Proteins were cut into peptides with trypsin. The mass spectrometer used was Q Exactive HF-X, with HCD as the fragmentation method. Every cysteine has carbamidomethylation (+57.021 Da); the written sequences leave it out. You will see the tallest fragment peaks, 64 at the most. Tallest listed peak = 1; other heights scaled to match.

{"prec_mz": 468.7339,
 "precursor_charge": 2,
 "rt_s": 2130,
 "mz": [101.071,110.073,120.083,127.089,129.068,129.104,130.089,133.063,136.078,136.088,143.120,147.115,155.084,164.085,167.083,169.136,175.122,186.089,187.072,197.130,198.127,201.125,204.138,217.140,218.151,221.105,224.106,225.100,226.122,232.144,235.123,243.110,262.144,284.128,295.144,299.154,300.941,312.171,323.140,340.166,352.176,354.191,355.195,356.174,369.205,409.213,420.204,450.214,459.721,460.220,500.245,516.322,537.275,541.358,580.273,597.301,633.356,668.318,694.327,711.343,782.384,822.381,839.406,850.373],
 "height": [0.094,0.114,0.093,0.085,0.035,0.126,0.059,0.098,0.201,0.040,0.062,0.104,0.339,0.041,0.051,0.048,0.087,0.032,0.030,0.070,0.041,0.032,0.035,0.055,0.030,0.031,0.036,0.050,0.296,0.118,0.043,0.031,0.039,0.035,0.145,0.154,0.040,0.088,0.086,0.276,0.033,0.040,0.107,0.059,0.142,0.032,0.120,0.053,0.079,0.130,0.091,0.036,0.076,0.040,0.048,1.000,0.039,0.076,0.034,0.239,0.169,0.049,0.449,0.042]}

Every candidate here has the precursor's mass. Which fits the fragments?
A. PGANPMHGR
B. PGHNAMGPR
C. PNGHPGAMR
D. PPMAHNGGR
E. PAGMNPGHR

Chosen: A (PGANPMHGR). Count the b and y ions that match: 14 for A, 5 for B, 4 for C, 4 for D and 7 for E.

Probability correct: 99%
Fragment assignments: 175.122 = y1; 232.144 = y2; 369.205 = y3; 500.245 = y4; 597.301 = y5; 299.154 = y5++; 711.343 = y6; 356.174 = y6++; 782.384 = y7; 839.406 = y8; 420.204 = y8++; 155.084 = b2; 226.122 = b3; 340.166 = b4; 352.176 = y3-NH3; 580.273 = y5-NH3; 822.381 = y8-NH3; 323.140 = b4-NH3; 127.089 = a2; 198.127 = a3; 312.171 = a4; 460.220 = precursor-NH3++; 101.071 = int(GA-CO); 129.068 = int(GA); 186.089 = int(AN); 243.110 = int(GAN); 110.073 = imm(H)